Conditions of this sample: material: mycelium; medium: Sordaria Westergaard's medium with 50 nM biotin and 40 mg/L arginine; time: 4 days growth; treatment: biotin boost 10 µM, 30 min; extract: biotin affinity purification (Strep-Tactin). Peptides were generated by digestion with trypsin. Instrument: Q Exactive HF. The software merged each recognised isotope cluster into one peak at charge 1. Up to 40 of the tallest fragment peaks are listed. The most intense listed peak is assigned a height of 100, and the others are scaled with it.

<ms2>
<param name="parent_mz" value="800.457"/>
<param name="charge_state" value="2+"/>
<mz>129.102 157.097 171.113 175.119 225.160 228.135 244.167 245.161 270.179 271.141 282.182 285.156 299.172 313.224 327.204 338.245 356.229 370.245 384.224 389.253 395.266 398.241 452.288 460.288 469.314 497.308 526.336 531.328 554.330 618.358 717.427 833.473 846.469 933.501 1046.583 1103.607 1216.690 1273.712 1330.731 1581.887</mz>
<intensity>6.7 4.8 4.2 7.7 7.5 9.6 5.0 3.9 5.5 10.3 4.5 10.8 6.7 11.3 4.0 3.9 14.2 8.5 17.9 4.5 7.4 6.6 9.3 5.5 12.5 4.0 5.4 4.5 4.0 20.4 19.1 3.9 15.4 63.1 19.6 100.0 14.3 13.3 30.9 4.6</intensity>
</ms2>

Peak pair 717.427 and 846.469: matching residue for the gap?
The match is glutamate (E): gap 129.042, residue mass 129.043.

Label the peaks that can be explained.
y1 +R at 175.119, y3 +TI at 389.253, y4 +A at 460.288, y5 +A at 531.328, y6 +S at 618.358, y7 +V at 717.427, y8 +E at 846.469, y9 +S at 933.501, y10 +L at 1046.583, y11 +G at 1103.607, y12 +I at 1216.690, y13 +G at 1273.712, y14 +G at 1330.731, b2 +GV at 157.097, b3 +I at 270.179, b4 +G at 327.204, b5 +G at 384.224, b6 +I at 497.308, b7 +G at 554.330, a2 at 129.102, a5 at 356.229, a6 at 469.314, a7 at 526.336, internal IG at 171.113, internal IGG at 228.135, internal GGIG at 285.156

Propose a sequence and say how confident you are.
{"GVIGGIGLSEVSAATIR": "99%"}

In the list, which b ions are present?
b2, b3, b4, b5, b6 and b7.

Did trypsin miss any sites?
No.

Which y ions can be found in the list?
y1, y3, y4, y5, y6, y7, y8, y9, y10, y11, y12, y13 and y14.